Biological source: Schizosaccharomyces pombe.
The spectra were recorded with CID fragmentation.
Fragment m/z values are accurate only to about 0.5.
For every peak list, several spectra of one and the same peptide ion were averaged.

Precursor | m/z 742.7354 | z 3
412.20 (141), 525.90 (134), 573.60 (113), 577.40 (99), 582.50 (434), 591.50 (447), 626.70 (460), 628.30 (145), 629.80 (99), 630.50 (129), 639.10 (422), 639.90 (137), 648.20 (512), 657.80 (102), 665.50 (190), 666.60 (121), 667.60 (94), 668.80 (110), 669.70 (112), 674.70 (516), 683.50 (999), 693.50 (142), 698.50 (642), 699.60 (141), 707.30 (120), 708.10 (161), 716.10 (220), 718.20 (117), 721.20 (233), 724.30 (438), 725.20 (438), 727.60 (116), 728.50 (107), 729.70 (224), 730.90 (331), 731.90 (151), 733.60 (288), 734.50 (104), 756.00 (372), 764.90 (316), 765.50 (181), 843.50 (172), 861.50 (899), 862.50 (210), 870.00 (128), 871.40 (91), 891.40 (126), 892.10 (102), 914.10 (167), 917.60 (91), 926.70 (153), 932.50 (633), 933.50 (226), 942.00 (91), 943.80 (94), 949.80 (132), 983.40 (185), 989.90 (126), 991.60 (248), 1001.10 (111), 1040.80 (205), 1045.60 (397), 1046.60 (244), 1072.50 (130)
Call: GGQTTFHGPGQILAYPIIDLK
Probability correct: 99%
Alternatives: none
Modifications: none | Calculated monoisotopic mass: 2225.1845 Da | Intensity explained: 48% | Backbone bonds with an ion: 10 of 20 | Source protein: Probable octanoyltransferase (SPAC4F10.05c, O36017) | Position in protein: 84-104 | Taxon: Schizosaccharomyces pombe | Order taken from the database: G1-T4, F6-G8, P9-I12, P16-I17, D19-L20
Assignments:
412.20 141 unassigned
525.90 134 b11-H2O++
573.60 113 unassigned
577.40 99 unassigned
582.50 434 unassigned
591.50 447 b12++
626.70 460 unassigned
628.30 145 unassigned
629.80 99 unassigned
630.50 129 unassigned
639.10 422 unassigned
639.90 137 unassigned
648.20 512 b13++
657.80 102 unassigned
665.50 190 unassigned
666.60 121 unassigned
667.60 94 unassigned
668.80 110 unassigned
669.70 112 unassigned
674.70 516 unassigned
683.50 999 b14++
693.50 142 unassigned
698.50 642 y6
699.60 141 y6 iso1
707.30 120 unassigned
708.10 161 unassigned
716.10 220 unassigned
718.20 117 unassigned
721.20 233 y13++
724.30 438 unassigned
725.20 438 unassigned
727.60 116 unassigned
728.50 107 unassigned
729.70 224 unassigned
730.90 331 unassigned
731.90 151 unassigned
733.60 288 unassigned
734.50 104 unassigned
756.00 372 b15-H2O++
764.90 316 b15++
765.50 181 unassigned
843.50 172 y7-H2O
861.50 899 y7
862.50 210 y7 iso1
870.00 128 b17++
871.40 91 unassigned
891.40 126 y16++
892.10 102 unassigned
914.10 167 unassigned
917.60 91 b18-H2O++
926.70 153 b18++
932.50 633 y8
933.50 226 y8 iso1
942.00 91 y17++
943.80 94 unassigned
949.80 132 unassigned
983.40 185 unassigned
989.90 126 unassigned
991.60 248 unassigned
1001.10 111 unassigned
1040.80 205 b20++
1045.60 397 y9
1046.60 244 y9 iso1
1072.50 130 unassigned